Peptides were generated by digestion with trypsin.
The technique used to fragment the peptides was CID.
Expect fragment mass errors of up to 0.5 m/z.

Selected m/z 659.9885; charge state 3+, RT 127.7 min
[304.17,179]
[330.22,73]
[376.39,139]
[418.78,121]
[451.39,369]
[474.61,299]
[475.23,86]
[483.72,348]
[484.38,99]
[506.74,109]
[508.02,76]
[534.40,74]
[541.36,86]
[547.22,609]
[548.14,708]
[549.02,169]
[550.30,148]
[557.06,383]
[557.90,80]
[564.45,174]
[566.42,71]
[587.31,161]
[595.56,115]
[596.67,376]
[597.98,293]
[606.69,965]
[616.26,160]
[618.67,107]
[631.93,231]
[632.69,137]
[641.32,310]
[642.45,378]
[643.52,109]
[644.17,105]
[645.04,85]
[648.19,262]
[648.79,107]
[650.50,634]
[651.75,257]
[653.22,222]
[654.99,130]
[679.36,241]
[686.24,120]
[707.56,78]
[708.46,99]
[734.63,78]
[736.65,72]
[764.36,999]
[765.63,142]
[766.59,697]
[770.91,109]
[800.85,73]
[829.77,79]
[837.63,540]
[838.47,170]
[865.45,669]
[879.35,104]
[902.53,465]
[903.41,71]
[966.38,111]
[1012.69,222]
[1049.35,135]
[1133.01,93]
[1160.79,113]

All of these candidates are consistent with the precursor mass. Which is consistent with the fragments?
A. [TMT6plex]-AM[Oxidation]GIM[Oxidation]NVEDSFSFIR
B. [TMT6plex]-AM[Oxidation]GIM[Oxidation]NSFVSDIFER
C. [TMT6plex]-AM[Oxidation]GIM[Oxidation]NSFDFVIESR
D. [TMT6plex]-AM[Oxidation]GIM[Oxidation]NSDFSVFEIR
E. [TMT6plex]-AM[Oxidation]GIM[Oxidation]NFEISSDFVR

B
How many b and y ions does each candidate match? 4 for A, 13 for B, 8 for C, 8 for D and 4 for E.

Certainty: almost certain
Explained peaks: y2 (304.17); y3 (451.39); b7^2+ (483.72); y8^2+ (506.74); y9^2+ (550.30); y4 (564.45); b9-H2O^2+ (597.98); b10^2+ (650.50); y5 (679.36); b12^2+ (764.36); b5 (765.63); y6 (766.59); y7 (865.45); b14^2+ (902.53); y8 (1012.69)